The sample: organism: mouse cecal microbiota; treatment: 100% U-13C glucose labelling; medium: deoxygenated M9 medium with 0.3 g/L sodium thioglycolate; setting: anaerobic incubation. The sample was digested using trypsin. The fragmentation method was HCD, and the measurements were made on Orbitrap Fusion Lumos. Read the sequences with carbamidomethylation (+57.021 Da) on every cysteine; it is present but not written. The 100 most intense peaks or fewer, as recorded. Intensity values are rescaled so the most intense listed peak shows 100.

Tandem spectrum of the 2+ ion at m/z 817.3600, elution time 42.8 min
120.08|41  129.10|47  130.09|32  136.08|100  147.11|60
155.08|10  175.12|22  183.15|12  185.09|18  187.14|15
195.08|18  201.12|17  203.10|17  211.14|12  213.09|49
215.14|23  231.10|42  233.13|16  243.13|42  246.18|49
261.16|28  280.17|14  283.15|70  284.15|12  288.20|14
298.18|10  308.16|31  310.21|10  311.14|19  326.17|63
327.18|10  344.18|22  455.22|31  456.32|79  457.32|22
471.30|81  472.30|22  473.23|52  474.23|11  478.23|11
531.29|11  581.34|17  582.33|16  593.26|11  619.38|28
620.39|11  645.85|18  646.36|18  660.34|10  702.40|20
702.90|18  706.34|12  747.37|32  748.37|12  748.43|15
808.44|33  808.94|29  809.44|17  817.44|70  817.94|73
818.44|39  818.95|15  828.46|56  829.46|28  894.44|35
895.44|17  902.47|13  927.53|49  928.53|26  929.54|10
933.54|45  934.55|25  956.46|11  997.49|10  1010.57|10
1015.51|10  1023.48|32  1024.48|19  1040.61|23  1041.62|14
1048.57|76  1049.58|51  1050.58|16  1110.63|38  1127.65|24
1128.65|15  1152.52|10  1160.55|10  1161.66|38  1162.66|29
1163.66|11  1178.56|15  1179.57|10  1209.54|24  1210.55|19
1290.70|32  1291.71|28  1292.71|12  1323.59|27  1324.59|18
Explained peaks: 175.12 = y1 +R; 288.20 = y2 +I; 531.29 = y4 +NE; 660.34 = y5 +E; 747.37 = y6 +S; 894.44 = y7 +F; 1023.48 = y8 +E; 1152.52 = y9 +E; 1209.54 = y10 +G; 1323.59 = y11 +N; 311.14 = b2 +YF; 283.15 = a2; 120.08 = imm. F; 136.08 = imm. Y; 284.15 = a2 isotope; 748.37 = y6 isotope; 895.44 = y7 isotope; 1024.48 = y8 isotope; 1210.55 = y10 isotope; 1324.59 = y11 isotope
First choice: YFNGEEFSENEIR - near certain
Theoretical neutral mass: 1632.7056 Da; Precursor error: -0.1 ppm; Backbone bonds with an ion: 10 of 12; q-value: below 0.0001; Precursor neutral mass: 1632.705 Da
Probably mixed in: ETIEIDGKEYPLVK/2 at m/z 817.44, with 147.11 = y1; 231.10 = b2; 246.18 = y2; 344.18 = b3; 456.32 = y4; 473.23 = b4; 619.38 = y5; 748.43 = y6; 933.54 = y8; 1048.57 = y9; 1161.66 = y10; 1178.56 = b10; 1290.70 = y11